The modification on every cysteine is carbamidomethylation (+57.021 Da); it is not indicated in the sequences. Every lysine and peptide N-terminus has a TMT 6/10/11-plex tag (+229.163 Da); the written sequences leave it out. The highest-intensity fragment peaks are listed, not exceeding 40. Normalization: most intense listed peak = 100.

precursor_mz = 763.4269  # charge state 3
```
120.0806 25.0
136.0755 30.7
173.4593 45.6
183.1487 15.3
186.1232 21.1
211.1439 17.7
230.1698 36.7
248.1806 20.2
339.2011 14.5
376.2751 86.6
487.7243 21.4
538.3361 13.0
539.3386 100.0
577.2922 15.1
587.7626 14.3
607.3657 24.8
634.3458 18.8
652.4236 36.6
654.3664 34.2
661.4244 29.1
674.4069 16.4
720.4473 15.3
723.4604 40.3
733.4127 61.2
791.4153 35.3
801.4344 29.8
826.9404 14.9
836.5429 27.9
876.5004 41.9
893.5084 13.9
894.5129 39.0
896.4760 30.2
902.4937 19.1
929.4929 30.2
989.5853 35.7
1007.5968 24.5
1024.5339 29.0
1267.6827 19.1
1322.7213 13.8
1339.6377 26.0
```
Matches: {"TMATVYQEEGILALYK": "99%"}
Mods: only the fixed ones | Molecular formula: C99[13C]8H172N20[15N]2O30S | Monoisotopic mass: 2287.2540 Da | Error: +2.1 ppm | Backbone bonds with an ion: 10 of 15 | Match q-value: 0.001 | Protein match: Mitochondrial 2-oxodicarboxylate carrier (SLC25A21, Q9BQT8) | Taxon: Homo sapiens | Measured neutral mass: 2287.259 Da | Order not fixed by the main ion series: T1-T4, E8-G10
Marked peaks: 136.0755 [immonium Y], 230.1698 [whole tag], 376.2751 [y1], 539.3386 [y2], 634.3458 [b4], 652.4236 [y3], 723.4604 [y4], 733.4127 [b5], 836.5429 [y5], 896.4760 [b6], 1024.5339 [b7], 1339.6377 [b10]

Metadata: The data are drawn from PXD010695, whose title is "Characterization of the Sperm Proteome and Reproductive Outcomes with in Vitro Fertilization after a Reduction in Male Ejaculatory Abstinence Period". Sampled organism(s): Homo sapiens. The sample: material: sperm from semen; clinical group: normal. Proteins were proteolysed with trypsin. Tandem mass spectra were obtained on Orbitrap Fusion by means of HCD fragmentation.